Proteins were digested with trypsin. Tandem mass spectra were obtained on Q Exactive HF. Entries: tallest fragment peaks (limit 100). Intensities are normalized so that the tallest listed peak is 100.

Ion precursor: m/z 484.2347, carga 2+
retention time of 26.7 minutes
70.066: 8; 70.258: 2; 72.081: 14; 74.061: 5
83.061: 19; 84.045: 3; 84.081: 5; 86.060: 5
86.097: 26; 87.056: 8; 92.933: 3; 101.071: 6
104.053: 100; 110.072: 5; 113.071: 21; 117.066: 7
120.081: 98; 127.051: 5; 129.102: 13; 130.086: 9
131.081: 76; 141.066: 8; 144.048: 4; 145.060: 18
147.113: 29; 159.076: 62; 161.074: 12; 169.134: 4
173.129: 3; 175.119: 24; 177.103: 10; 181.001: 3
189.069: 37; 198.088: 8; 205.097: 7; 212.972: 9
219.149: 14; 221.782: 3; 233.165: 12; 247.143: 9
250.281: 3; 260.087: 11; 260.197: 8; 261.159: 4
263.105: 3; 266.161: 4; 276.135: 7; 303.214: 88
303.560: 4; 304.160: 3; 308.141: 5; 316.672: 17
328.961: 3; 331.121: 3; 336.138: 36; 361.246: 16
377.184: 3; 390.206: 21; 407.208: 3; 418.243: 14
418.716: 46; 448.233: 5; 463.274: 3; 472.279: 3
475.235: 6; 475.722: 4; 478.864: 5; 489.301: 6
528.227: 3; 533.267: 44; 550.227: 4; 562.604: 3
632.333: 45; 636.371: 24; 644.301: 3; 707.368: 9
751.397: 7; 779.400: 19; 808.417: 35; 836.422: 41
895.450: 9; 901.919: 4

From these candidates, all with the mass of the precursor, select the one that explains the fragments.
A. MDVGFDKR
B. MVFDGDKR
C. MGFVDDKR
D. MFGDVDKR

Answer: C
Looking at matched b and y ions, we get 6 for A, 6 for B, 13 for C and 9 for D.

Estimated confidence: 0.99
Ion assignments:
immonium M	104.053
immonium F	120.081
y(2)	303.214
y(7) 2+	418.716
y(5)	632.333
y(4)	533.267
y(7)	836.422
b(2)	189.069
b(3)	336.138
y(1)	175.119
y(6) 2+	390.206
y(6)	779.400
y(5) 2+	316.672
FV-CO internal	219.149
immonium V	72.081
y(3)	418.243
a(2)	161.074
GF-CO internal	177.103
FV internal	247.143
GF internal	205.097
p-H2O 2+	475.235
immonium K-NH3	84.081
a(3)	308.141
p-NH3 2+	475.722
b(5)	550.227
Probably mixed in: ASGDFQTIK, 2+, precursor 483.75. Ions: y(1) 147.113, b(2) 159.076, y(2) 260.197, y(3) 361.246, y(4) 489.301, y(5) 636.371, y(6) 751.397, y(7) 808.417, y(8) 895.450